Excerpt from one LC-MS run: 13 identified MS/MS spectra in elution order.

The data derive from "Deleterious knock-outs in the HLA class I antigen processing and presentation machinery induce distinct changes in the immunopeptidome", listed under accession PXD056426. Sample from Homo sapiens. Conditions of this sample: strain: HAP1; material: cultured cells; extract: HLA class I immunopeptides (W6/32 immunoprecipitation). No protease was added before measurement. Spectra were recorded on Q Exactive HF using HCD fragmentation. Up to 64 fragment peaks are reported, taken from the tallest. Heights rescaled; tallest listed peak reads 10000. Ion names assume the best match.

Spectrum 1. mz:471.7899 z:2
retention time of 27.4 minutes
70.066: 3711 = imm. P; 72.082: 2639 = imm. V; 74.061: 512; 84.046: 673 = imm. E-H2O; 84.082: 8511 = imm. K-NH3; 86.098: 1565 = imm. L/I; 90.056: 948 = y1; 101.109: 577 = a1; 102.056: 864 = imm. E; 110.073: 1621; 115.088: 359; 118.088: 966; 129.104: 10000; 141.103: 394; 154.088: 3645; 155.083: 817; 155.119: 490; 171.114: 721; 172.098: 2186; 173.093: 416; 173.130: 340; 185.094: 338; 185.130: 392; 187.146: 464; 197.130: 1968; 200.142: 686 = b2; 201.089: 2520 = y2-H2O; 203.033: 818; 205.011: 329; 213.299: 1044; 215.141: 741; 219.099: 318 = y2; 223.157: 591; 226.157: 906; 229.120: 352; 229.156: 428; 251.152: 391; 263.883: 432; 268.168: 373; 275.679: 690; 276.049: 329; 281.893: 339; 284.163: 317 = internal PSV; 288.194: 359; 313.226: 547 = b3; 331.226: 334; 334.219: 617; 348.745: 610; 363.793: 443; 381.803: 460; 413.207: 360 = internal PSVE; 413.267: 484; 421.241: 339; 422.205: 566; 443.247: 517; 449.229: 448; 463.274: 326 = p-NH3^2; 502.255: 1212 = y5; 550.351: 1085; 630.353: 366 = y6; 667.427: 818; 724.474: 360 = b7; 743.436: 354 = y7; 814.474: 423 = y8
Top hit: KAIKPSVEA 99%
Formula: C42H75N11O13 | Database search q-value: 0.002 | From protein: Protein FAM13A (FAM13A, O94988)

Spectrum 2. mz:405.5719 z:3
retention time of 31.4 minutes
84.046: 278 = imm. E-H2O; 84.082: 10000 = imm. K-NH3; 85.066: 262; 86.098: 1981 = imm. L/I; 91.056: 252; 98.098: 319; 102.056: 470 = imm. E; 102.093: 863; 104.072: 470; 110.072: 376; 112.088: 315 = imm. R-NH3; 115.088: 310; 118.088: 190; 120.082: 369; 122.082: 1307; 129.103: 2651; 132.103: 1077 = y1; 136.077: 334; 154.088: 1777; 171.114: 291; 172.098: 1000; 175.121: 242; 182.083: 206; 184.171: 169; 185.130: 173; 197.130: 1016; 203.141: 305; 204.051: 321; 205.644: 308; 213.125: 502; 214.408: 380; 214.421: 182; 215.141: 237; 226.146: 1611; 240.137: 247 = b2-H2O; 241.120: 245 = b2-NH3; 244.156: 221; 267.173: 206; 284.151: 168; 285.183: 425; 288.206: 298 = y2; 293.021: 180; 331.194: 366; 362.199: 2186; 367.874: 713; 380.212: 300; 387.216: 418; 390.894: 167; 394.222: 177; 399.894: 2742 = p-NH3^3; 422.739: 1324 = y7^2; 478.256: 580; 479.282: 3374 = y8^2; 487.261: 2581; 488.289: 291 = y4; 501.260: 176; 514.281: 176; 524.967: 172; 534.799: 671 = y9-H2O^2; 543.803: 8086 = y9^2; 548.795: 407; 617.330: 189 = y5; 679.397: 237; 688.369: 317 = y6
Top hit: KELRAEAERL 99%
Formula: C51H91N17O17 | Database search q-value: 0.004 | From protein: Nuclear mitotic apparatus protein 1 (NUMA1, Q14980)

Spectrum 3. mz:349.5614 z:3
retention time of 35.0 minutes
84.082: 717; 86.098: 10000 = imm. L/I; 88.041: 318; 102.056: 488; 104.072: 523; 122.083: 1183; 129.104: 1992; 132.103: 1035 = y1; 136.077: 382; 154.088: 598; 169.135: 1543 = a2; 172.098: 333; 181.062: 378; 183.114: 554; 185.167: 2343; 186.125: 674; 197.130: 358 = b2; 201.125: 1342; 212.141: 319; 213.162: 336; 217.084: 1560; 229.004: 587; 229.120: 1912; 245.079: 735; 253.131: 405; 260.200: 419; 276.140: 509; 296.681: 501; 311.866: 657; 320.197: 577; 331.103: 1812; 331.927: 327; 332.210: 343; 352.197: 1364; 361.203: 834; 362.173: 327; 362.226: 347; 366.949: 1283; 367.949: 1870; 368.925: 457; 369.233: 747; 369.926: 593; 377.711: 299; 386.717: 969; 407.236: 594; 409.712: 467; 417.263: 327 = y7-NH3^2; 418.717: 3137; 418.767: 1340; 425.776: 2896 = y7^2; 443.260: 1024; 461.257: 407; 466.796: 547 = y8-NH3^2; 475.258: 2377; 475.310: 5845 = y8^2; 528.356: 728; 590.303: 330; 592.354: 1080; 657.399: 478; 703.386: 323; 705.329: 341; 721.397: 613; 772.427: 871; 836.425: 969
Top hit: PVGRVHRLL 90%
Formula: C47H83N17O10 | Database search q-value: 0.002

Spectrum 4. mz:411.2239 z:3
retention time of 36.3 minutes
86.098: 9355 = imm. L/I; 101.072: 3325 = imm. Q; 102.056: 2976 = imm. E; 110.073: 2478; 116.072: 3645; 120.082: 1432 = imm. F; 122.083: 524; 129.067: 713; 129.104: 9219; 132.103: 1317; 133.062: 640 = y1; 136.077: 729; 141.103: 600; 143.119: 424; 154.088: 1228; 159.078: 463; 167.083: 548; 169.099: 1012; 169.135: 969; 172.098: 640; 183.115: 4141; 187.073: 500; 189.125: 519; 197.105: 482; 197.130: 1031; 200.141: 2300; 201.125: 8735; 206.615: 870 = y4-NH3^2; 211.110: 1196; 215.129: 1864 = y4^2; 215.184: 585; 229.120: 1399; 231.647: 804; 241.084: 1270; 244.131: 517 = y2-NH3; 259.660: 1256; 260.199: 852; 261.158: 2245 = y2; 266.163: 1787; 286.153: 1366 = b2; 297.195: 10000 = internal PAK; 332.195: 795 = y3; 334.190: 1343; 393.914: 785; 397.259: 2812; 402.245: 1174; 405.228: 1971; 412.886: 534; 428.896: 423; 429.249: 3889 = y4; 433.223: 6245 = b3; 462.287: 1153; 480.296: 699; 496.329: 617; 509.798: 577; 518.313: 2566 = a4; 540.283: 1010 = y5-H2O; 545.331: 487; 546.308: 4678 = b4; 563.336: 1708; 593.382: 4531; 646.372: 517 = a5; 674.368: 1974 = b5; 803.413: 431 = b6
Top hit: REFIQEPAKN 99%
Formula: C54H86N16O17 | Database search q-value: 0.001 | From protein: Protein arginine N-methyltransferase 5 (PRMT5, O14744)

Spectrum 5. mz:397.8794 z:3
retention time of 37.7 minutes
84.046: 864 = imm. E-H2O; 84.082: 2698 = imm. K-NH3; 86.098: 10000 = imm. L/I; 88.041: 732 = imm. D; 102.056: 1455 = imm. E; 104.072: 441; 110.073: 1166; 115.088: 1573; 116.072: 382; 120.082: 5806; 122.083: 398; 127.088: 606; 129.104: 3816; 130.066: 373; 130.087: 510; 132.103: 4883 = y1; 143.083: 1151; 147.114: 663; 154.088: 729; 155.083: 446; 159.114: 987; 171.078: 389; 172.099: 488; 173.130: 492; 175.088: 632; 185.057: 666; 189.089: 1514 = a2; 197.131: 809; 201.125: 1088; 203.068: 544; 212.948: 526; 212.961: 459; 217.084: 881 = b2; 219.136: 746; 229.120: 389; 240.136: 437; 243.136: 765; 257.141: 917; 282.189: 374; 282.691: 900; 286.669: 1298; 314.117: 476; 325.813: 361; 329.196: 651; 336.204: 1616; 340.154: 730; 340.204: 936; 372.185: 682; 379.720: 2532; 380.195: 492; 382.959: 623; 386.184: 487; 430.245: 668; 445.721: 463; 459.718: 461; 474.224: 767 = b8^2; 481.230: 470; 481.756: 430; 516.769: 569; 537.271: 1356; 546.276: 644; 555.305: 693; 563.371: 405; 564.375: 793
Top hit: SEKDTKEEIL 90%
Formula: C50H86N12O21 | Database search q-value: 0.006

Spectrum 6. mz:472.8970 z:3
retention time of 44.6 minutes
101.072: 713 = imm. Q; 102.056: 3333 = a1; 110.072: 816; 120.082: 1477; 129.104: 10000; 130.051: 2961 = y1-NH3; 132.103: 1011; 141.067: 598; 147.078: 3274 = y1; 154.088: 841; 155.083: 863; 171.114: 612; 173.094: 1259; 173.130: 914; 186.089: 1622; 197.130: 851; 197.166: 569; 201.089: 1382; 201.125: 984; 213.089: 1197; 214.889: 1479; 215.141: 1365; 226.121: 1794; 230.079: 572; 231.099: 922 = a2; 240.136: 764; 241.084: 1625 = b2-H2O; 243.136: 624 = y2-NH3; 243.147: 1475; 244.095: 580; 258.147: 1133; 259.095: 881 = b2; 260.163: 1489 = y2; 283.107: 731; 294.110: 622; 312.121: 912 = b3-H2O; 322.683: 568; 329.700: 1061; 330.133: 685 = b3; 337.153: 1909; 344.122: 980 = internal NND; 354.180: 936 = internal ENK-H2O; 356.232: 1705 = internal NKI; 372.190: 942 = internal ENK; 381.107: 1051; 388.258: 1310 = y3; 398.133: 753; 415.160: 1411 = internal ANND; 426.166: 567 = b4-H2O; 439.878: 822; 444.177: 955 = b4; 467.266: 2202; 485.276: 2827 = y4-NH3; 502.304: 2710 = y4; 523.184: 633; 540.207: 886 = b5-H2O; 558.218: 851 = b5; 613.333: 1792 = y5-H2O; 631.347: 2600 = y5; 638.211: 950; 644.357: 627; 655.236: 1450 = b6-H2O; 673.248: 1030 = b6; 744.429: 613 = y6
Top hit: EEANNDLENKIQ 99%
Formula: C57H93N17O25 | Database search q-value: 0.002 | From protein: Keratin, type I cytoskeletal 9 (KRT9, P35527)

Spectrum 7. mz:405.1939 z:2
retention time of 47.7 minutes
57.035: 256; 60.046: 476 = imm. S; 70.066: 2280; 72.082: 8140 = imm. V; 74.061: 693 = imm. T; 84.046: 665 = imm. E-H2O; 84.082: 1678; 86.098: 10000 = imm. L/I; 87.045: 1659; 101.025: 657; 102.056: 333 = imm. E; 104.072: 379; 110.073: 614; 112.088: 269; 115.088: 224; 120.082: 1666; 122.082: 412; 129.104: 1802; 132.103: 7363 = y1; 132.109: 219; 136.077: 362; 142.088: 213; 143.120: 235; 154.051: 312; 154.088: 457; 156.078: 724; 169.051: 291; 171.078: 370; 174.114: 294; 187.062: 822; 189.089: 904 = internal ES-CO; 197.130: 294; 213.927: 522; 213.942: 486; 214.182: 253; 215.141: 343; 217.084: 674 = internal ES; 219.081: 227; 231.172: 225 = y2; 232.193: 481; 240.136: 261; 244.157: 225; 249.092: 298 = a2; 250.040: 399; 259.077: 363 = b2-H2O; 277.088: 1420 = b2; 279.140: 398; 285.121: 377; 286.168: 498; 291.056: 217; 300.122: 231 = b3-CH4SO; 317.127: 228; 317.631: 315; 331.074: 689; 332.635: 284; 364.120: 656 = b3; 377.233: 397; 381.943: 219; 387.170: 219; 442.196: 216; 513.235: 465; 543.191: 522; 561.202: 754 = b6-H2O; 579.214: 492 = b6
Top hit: M[Oxidation]ESGGTVL 90%; alternatively M[Oxidation]ESSQVL 5%
Formula: C32H56N8O14S | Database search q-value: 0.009 | From protein: Protein SGT1 homolog (SUGT1, Q9Y2Z0)

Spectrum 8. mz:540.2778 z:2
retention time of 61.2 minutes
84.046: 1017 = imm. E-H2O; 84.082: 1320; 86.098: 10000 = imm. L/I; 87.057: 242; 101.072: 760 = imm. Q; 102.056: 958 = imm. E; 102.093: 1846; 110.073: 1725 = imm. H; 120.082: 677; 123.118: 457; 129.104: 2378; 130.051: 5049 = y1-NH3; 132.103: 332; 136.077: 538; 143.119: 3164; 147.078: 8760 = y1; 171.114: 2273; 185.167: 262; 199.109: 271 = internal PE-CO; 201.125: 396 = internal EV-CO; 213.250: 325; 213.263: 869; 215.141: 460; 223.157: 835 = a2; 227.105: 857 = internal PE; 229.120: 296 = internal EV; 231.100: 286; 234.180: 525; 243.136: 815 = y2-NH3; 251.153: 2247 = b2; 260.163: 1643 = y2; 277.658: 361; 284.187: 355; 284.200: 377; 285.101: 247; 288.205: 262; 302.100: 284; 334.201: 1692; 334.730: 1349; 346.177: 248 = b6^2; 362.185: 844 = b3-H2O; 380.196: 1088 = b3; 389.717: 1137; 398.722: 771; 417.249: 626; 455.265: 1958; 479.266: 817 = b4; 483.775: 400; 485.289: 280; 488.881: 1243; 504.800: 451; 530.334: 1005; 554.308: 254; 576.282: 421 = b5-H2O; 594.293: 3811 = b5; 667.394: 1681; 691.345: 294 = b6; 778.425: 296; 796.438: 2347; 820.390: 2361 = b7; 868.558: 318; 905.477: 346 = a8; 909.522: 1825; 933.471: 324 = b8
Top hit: HLEVDPEIQ 99%
Formula: C47H74N12O17 | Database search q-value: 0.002 | From protein: Keratin, type II cytoskeletal 1b (KRT77, Q7Z794)

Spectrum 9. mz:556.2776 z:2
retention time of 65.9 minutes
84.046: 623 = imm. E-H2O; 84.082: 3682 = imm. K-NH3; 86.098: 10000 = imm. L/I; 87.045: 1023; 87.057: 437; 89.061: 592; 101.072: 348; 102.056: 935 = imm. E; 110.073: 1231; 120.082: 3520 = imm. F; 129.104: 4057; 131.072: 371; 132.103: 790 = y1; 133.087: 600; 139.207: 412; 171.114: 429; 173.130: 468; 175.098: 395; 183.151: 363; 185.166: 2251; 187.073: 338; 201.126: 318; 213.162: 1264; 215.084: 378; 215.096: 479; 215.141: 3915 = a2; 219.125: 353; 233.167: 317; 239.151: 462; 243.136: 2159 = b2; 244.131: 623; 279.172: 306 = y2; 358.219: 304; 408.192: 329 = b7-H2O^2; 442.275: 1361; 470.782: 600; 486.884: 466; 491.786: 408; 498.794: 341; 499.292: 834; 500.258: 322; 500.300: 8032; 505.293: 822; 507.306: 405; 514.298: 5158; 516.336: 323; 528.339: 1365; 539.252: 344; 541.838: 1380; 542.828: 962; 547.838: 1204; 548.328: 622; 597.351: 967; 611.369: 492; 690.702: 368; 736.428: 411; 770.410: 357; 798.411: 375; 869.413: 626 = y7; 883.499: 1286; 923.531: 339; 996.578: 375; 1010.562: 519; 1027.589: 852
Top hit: LEEADKM[Oxidation]FL 90%
Formula: C49H78N10O17S | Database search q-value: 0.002 | From protein: EP300-interacting inhibitor of differentiation 1 (EID1, Q9Y6B2)

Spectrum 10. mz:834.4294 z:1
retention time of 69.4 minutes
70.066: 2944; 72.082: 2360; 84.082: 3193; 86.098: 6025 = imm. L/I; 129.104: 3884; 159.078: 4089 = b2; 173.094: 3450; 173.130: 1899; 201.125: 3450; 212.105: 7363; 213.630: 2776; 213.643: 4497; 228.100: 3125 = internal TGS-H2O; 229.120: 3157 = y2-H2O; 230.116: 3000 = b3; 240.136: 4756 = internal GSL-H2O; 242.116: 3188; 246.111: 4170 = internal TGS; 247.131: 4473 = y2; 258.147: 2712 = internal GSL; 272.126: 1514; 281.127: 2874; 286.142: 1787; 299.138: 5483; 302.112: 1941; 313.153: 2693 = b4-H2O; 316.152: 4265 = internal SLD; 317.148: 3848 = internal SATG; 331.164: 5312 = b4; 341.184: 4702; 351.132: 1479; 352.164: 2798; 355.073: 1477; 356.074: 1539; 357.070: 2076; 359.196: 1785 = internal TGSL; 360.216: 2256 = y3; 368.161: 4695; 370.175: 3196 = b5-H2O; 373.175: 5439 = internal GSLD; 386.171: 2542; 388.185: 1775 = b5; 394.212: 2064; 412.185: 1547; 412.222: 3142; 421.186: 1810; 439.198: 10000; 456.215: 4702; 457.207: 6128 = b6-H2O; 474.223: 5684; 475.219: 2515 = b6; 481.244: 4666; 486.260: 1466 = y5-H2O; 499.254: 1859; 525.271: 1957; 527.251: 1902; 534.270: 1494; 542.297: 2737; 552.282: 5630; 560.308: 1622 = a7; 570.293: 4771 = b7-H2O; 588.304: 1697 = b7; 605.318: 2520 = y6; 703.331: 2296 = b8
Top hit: ASATGSLDL 99%
Formula: C34H59N9O15 | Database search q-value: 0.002 | From protein: ATPase family AAA domain-containing protein 2 (ATAD2, Q6PL18)

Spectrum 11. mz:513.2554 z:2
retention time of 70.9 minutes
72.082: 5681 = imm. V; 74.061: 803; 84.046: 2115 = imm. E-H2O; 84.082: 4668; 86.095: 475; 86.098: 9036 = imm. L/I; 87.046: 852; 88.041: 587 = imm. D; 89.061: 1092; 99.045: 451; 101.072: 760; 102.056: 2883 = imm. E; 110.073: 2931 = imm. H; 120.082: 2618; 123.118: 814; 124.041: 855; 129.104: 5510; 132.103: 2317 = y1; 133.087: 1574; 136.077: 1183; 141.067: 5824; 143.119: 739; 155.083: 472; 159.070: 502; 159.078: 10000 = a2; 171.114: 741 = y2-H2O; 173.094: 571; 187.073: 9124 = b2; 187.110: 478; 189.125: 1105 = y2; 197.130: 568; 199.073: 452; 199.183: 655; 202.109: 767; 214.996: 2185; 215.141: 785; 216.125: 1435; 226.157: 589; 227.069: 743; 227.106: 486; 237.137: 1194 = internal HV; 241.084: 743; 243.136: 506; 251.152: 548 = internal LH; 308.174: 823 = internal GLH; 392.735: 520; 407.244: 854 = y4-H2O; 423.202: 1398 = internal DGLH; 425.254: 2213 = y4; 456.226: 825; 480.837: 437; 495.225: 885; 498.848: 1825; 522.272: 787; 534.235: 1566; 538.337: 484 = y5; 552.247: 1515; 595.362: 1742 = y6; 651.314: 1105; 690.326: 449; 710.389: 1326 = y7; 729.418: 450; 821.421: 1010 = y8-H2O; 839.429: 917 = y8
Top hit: GEEDGLHVGL 99%
Formula: C43H68N12O17 | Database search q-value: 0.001 | From protein: Zinc finger protein 536 (ZNF536, O15090)

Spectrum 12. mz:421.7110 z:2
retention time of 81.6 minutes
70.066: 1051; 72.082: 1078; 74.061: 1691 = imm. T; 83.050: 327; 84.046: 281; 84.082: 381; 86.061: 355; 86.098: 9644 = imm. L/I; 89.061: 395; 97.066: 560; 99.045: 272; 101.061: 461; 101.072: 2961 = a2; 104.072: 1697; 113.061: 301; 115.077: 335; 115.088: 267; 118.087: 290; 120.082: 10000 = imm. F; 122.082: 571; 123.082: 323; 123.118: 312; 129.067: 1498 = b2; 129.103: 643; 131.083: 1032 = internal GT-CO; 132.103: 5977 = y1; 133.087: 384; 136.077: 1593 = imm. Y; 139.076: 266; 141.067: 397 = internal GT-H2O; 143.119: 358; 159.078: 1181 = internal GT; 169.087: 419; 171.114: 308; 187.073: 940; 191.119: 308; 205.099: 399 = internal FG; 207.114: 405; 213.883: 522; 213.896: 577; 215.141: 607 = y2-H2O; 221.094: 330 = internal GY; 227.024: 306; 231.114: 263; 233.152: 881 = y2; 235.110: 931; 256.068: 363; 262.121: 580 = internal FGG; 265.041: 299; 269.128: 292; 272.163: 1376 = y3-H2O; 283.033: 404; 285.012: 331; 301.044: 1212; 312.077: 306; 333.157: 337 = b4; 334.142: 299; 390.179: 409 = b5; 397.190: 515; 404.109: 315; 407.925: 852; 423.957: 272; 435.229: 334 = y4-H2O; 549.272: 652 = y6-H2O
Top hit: GAFGGYGTL 99%
Formula: C39H55N9O12 | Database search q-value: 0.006 | From protein: Melanoma-associated antigen D4 (MAGED4, Q96JG8)

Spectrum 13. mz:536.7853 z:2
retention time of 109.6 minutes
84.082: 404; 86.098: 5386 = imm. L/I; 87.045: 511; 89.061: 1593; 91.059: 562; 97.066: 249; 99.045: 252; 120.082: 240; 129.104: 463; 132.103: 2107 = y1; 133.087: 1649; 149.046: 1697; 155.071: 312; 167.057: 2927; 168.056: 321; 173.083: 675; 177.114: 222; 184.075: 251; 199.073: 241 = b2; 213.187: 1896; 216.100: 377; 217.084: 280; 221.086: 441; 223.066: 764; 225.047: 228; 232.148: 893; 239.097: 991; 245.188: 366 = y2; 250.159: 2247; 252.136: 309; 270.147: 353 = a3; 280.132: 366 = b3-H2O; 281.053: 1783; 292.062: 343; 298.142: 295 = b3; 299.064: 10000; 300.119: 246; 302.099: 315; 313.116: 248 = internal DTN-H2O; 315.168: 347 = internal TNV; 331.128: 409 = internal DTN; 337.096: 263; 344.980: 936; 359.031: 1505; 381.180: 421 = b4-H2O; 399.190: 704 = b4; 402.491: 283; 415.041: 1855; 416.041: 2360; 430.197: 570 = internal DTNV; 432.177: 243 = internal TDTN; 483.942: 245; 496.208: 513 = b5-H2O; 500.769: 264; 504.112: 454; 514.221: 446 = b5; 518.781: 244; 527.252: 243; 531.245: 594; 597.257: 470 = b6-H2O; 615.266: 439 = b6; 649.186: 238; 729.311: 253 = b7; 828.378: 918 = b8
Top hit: [Gln->pyro-Glu]-QSVTDTNVIL 99%
Formula: C46H77N11O18 | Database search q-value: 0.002 | From protein: Keratin, type II cytoskeletal 2 epidermal (KRT2, P35908)